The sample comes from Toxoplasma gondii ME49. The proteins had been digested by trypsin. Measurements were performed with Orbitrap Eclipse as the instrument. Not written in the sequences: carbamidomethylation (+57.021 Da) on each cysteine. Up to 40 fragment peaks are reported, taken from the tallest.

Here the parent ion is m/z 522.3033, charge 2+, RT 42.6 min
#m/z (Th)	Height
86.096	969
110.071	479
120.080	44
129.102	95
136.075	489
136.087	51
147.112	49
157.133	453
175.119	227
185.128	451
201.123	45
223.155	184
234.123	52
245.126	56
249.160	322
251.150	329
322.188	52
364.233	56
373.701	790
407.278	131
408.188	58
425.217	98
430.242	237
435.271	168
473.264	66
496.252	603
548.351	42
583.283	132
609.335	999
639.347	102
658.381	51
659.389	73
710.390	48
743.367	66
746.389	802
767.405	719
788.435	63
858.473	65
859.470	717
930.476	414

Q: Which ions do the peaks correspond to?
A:
| m/z | ion |
|---|---|
| 175.119 | y1 +R |
| 425.217 | y3 +YS |
| 496.252 | y4 +A |
| 609.335 | y5 +L |
| 746.389 | y6 +H |
| 373.701 | y6^2 |
| 859.470 | y7 +L |
| 430.242 | y7^2 |
| 185.128 | b2 +AL |
| 435.271 | b4 +LH |
| 548.351 | b5 +L |
| 245.126 | y2-NH3 |
| 408.188 | y3-NH3 |
| 157.133 | a2 |
| 407.278 | a4 |
| 223.155 | int LH-CO |
| 251.150 | int LH |
| 322.188 | int HLA |
| 364.233 | int LLH |
| 86.096 | L/I immonium |
| 110.071 | H immonium |
| 136.075 | Y immonium |

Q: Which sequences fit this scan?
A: ALLHLAYSR (secure)

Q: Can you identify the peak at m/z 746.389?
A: mz=746.389; ion=y6; description=the last 6 residues (HLAYSR), charge 1+

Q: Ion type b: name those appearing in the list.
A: b2, b4 and b5.

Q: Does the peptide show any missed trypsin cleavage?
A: Zero.

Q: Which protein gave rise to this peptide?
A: Eukaryotic translation initiation factor 3 subunit C (TGME49_294620, S8GL66), residues 568 to 576.